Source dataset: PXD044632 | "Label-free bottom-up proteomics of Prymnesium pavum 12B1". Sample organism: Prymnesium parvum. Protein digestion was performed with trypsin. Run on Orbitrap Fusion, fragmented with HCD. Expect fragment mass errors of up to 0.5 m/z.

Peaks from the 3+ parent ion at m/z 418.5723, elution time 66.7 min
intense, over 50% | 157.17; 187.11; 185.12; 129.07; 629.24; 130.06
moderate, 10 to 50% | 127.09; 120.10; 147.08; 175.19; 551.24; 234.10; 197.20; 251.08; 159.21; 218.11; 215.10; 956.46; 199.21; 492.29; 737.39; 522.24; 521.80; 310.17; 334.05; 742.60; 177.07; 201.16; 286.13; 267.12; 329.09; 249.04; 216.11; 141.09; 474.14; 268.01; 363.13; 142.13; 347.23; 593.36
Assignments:
ion	m/z
y1	147.08
y2	234.10
y3	363.13
y4	492.29
y5	629.24
y7+++	286.13
y8	956.46
b2	185.12
y1-H2O	129.07
y4-H2O	474.14
a2	157.17
Suggested sequence: LALTLLHEESK (99%)
Monoisotopic mass: 1252.7027 Da | Bonds covered: 8 of 10 | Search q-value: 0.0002 | From protein: SET domain-containing protein (AB1Y20_003132, A0AB34JB25) | Residues whose order the peaks leave open: L1-A2